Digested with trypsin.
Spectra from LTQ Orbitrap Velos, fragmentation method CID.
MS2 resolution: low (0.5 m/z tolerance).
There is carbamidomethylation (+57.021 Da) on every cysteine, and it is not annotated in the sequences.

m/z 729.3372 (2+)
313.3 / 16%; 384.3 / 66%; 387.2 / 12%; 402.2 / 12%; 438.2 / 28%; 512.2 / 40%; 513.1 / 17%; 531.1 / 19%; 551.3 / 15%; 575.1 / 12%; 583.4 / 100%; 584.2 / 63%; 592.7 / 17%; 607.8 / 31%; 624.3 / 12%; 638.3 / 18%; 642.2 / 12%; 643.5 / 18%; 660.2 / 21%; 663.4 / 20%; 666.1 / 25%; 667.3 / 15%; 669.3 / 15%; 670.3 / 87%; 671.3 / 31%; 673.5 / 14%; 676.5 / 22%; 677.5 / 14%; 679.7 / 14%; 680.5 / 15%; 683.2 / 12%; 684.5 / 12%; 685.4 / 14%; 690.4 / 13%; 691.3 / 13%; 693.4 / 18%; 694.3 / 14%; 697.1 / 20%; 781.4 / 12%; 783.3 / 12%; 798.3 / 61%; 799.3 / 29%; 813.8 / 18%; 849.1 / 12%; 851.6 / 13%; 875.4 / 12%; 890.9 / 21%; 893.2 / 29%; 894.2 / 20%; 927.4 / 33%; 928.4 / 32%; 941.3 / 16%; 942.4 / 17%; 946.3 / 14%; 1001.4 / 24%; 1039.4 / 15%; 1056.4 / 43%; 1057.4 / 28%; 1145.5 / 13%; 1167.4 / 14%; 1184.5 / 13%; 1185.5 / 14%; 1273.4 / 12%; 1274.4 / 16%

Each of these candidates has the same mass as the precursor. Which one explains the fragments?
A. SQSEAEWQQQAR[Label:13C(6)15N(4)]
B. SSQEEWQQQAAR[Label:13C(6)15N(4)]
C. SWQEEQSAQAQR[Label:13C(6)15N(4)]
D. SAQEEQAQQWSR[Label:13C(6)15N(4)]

Which one? C, SWQEEQSAQAQR[Label:13C(6)15N(4)]. Matched fragment ions of the b and y series: 5 for A, 5 for B, 18 for C and 3 for D.

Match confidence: firm
Interpreted peaks:
384.3 → y3
402.2 → b3
512.2 → y4
531.1 → b4
583.4 → y5
592.7 → y10^2+
642.2 → b5-H2O
660.2 → b5
670.3 → y6
671.3 → y6 iso1
798.3 → y7
799.3 → y7 iso1
927.4 → y8
946.3 → b8
1039.4 → y9-NH3
1056.4 → y9
1145.5 → b10
1184.5 → y10
1273.4 → b11